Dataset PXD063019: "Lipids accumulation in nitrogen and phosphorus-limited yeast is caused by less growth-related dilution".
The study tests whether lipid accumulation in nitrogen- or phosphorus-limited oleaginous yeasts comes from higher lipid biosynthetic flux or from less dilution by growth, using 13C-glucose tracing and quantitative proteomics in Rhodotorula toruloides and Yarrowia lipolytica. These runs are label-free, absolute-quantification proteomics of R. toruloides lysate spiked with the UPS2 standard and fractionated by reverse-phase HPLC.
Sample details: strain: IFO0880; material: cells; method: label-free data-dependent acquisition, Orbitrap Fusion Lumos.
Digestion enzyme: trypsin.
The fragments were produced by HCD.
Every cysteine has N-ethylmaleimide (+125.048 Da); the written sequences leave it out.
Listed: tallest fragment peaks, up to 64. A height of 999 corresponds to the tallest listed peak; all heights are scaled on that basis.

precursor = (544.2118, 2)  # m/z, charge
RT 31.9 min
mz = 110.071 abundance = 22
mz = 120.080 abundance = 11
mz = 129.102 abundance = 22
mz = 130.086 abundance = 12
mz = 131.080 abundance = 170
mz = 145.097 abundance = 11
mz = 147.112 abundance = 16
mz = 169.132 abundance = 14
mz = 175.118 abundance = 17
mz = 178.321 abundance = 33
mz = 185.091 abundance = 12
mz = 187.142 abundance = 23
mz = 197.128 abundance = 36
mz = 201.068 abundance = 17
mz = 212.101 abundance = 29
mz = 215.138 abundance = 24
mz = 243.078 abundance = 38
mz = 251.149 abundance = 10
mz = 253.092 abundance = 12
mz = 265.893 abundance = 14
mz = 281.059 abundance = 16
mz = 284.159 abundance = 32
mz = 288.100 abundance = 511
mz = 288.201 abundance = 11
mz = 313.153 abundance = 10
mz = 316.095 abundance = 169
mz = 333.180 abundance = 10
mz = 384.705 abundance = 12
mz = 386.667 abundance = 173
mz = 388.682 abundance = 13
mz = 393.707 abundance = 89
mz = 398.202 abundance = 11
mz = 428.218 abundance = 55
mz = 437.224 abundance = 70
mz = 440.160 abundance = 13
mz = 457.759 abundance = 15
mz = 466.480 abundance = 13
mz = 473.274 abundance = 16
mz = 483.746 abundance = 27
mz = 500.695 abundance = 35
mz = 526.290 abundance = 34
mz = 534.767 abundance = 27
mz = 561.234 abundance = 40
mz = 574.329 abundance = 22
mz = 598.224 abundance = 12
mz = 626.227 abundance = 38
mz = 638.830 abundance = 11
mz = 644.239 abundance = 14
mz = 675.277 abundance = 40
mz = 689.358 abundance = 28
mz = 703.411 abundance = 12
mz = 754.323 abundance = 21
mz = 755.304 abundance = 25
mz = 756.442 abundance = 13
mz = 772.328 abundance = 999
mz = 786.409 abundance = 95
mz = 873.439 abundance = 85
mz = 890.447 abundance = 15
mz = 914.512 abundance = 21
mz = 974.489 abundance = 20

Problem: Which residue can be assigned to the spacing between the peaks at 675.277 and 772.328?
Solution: Observed 97.051, residue mass 97.053, matched to proline (P).

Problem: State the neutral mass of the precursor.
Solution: 1086.409 Da, where the mass equals 2 times (m/z − 1.00728).

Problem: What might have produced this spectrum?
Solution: SCPNCGEK (0.99)

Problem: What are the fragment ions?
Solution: 147.112 (y1 +K), 333.180 (y3 +GE), 561.234 (y4 +C), 675.277 (y5 +N), 772.328 (y6 +P), 386.667 (y6++), 500.695 (y7++ +C), 316.095 (b2 +SC), 129.102 (y1-H2O), 130.086 (y1-NH3), 754.323 (y6-H2O), 755.304 (y6-NH3), 288.100 (a2), 212.101 (int. PN), 440.160 (int. CPN), 626.227 (int. PNCGE)
Looks chimeric with: LTSPDGTQLR/2 at m/z 544.29, with 175.118 (y1), 215.138 (b2), 288.201 (y2), 574.329 (y5), 689.358 (y6), 786.409 (y7), 873.439 (y8), 974.489 (y9)